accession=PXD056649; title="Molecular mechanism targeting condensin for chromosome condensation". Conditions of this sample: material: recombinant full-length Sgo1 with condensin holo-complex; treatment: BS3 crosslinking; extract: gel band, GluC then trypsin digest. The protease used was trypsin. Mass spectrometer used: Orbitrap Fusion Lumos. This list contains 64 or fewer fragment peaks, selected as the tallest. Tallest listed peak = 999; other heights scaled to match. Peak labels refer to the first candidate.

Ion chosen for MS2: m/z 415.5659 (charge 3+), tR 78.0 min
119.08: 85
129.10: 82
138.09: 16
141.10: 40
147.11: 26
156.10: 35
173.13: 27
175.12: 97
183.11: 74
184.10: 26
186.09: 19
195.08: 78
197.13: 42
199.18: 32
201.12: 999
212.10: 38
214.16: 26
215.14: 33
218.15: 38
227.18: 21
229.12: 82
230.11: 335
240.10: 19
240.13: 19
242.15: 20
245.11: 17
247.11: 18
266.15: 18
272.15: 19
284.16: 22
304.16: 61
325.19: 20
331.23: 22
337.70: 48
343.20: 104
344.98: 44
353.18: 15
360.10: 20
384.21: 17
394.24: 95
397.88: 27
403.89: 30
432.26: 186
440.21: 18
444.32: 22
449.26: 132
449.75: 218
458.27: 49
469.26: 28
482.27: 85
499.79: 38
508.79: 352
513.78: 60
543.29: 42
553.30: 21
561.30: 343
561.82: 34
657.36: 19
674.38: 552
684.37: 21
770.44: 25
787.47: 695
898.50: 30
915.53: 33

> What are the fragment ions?
175.12 = y1 +R, 304.16 = y2 +E, 432.26 = y3 +K, 561.30 = y4 +E, 674.38 = y5 +L, 337.70 = y5²⁺, 787.47 = y6 +L, 394.24 = y6²⁺, 915.53 = y7 +Q, 458.27 = y7²⁺, 508.79 = y8²⁺ +T, 229.12 = b2 +DL, 543.29 = y4-H2O, 272.15 = y4-H2O²⁺, 657.36 = y5-NH3, 770.44 = y6-NH3, 898.50 = y7-NH3, 449.26 = y7-H2O²⁺, 449.75 = y7-NH3²⁺, 499.79 = y8-H2O²⁺, 440.21 = b4-H2O, 553.30 = b5-H2O, 201.12 = a2, 197.13 = LT-H2O internal, 199.18 = LL-CO internal, 212.10 = TQ-H2O internal, 214.16 = QL-CO internal, 215.14 = LT internal, 227.18 = LL internal, 230.11 = TQ internal, 242.15 = QL internal, 325.19 = LTQ-H2O internal, 343.20 = LTQ internal

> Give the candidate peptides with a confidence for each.
DLTQLLEKER
Reliability: 0.99
Lower-ranked matches: none found

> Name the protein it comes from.
Structural maintenance of chromosomes protein 4 (SMC4, Q12267), residues 521 to 530.